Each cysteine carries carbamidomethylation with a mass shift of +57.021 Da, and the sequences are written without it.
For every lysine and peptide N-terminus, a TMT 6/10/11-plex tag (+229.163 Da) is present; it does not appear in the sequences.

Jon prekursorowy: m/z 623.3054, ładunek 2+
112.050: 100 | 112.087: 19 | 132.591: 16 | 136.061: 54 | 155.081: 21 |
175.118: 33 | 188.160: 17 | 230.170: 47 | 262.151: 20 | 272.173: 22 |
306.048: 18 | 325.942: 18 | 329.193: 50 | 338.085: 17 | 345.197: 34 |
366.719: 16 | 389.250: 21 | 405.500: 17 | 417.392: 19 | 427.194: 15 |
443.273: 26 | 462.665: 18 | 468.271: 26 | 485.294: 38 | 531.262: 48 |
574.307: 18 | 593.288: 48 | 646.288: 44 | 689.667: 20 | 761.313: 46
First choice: N[+0.9840]ADDDRGPR [95%]
Modified residues: deamidation on N1 | Chemical formula: C46[13C]4H81N16[15N]O20 | Calculated mass: 1244.5948 Da | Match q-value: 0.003 | From protein: Eukaryotic translation initiation factor 3 subunit A (EIF3A, Q14152) | Precursor neutral mass: 1244.596 Da
Matched peaks:
- 112.087: Imm-R-NH3
- 175.118: y1+
- 230.170: intact tag
- 272.173: y2+
- 329.193: y3+
- 345.197: b1+
- 468.271: y4-NH3+
- 485.294: y4+
- 531.262: b3+
- 646.288: b4+
- 761.313: b5+

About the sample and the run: The sample was taken from Homo sapiens. Sample details: strain: MIA PaCa-2; material: cells. Enzyme: trypsin. The peptides were measured on Q Exactive.